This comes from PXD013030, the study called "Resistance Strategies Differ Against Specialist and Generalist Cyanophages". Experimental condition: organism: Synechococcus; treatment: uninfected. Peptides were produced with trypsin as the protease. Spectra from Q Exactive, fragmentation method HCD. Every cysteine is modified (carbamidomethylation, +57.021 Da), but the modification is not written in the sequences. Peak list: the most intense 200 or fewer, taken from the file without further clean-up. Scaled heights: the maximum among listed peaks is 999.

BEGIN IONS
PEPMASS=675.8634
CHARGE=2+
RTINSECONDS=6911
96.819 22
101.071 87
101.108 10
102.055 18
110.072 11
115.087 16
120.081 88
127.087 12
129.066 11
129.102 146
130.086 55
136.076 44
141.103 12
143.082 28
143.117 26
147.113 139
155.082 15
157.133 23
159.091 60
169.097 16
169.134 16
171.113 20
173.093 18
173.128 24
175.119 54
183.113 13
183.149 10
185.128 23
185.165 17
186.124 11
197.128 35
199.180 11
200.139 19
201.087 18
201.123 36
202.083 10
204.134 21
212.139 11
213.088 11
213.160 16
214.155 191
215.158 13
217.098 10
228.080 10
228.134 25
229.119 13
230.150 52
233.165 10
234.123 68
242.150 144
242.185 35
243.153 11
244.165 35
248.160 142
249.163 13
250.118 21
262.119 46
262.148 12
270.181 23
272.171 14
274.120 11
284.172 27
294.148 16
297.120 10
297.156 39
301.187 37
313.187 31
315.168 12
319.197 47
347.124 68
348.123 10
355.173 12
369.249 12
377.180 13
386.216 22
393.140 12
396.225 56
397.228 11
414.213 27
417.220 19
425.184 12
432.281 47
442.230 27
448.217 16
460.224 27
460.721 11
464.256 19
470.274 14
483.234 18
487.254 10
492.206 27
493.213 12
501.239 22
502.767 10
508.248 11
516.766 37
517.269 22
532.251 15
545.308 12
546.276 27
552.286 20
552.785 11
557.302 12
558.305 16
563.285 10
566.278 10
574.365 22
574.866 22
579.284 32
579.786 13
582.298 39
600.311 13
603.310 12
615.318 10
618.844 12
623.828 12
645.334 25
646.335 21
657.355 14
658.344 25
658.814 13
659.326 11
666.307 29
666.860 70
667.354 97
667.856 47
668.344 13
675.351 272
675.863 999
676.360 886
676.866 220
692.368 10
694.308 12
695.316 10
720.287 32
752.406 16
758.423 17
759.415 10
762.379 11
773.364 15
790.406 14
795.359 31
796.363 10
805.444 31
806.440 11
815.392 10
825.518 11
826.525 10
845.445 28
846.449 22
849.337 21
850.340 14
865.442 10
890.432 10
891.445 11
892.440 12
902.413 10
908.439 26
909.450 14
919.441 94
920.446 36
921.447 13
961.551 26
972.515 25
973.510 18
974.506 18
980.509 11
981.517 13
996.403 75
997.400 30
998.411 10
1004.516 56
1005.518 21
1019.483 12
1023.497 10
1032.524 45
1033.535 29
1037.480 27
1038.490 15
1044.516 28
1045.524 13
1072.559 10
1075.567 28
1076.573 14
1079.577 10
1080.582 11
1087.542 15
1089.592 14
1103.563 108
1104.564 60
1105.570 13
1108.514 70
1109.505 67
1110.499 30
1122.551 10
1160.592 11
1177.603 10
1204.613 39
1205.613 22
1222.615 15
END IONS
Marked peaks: 147.11 = y1; 248.16 = y2; 319.20 = y3; 432.28 = y4; 805.44 = y7; 961.55 = y8; 545.31 = y9 2+; 618.84 = y10 2+; 262.12 = b2; 546.28 = b4; 790.41 = b6; 919.44 = b7; 460.22 = b7 2+; 1032.52 = b8; 516.77 = b8 2+; 1103.56 = b9; 552.29 = b9 2+; 1204.61 = b10; 129.10 = y1-H2O; 130.09 = y1-NH3; 230.15 = y2-H2O; 301.19 = y3-H2O; 902.41 = b7-NH3; 508.25 = b8-NH3 2+; 234.12 = a2; 891.45 = a7; 1075.57 = a9; 666.86 = p-H2O 2+; 667.35 = p-NH3 2+; 675.86 = p 2+; 487.25 = internal-PFEL; 101.07 = imm. Q; 101.11 = imm. K; 102.06 = imm. E; 120.08 = imm. F; 249.16 = y2 13C; 517.27 = b8 2+ 13C; 552.79 = b9 2+ 13C; 667.86 = p-NH3 2+ 13C; 676.36 = p 2+ 13C; 676.87 = p 2+ 13C2; 892.44 = a7 13C; 920.45 = b7 13C; 921.45 = b7 13C2; 1033.54 = b8 13C; 1076.57 = a9 13C; 1104.56 = b9 13C; 1105.57 = b9 13C2; 1205.61 = b10 13C
Interpretation: NFQRPFELATK
Estimated probability: 99%
Next best: none
Modified residues: none
Formula: C62H95N17O17
Calculated monoisotopic mass: 1349.7092 Da
Error: +2.3 ppm
Explained intensity: 54%
Bond coverage: 9 of 10